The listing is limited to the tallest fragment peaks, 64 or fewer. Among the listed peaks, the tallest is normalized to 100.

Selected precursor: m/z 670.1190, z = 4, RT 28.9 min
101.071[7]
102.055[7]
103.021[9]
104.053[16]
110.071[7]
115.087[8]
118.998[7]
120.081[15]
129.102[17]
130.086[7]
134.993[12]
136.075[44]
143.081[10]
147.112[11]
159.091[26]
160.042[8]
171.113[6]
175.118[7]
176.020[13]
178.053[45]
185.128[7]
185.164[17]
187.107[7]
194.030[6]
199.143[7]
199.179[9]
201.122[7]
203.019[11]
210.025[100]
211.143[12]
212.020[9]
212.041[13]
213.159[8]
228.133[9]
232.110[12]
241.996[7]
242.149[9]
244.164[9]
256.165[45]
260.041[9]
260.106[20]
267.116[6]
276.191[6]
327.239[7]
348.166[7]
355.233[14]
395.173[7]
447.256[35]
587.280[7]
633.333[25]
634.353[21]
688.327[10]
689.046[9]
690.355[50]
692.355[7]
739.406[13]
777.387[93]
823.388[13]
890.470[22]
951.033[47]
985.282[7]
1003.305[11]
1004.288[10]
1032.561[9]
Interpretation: AALVAGMYPNLVHVDRENVILTGPK
Confidence in the match: 90%
Also possible: none
Mass error: +1.8 ppm
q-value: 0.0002
What each peak is:
101.071[7] none
102.055[7] imm(E)
103.021[9] none
104.053[16] imm(M)
110.071[7] imm(H)
115.087[8] a2
118.998[7] none
120.081[15] none
129.102[17] y1-H2O
130.086[7] y1-NH3
134.993[12] none
136.075[44] imm(Y)
143.081[10] b2
147.112[11] y1
159.091[26] none
160.042[8] none
171.113[6] none
175.118[7] none
176.020[13] none
178.053[45] none
185.128[7] none
185.164[17] none
187.107[7] none
194.030[6] none
199.143[7] none
199.179[9] none
201.122[7] none
203.019[11] none
210.025[100] none
211.143[12] none
212.020[9] none
212.041[13] none
213.159[8] none
228.133[9] int(VAG)
232.110[12] none
241.996[7] none
242.149[9] none
244.164[9] y2
256.165[45] b3
260.041[9] none
260.106[20] int(AGM)
267.116[6] none
276.191[6] none
327.239[7] a4
348.166[7] none
355.233[14] b4
395.173[7] none
447.256[35] none
587.280[7] none
633.333[25] none
634.353[21] y17+++
688.327[10] none
689.046[9] none
690.355[50] none
692.355[7] none
739.406[13] y13++
777.387[93] b8
823.388[13] none
890.470[22] none
951.033[47] y17++
985.282[7] none
1003.305[11] none
1004.288[10] none
1032.561[9] y18++

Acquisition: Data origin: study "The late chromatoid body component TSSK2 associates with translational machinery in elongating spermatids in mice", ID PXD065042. Sample origin: Mus musculus. Experimental condition: strain: C57BL/6; material: testis lysate; treatment: anti-TSSK2 immunoprecipitation; extract: co-immunoprecipitation on Protein G beads. Proteins were subjected to digestion with trypsin. The instrument was Q Exactive HF, and the fragmentation method was HCD.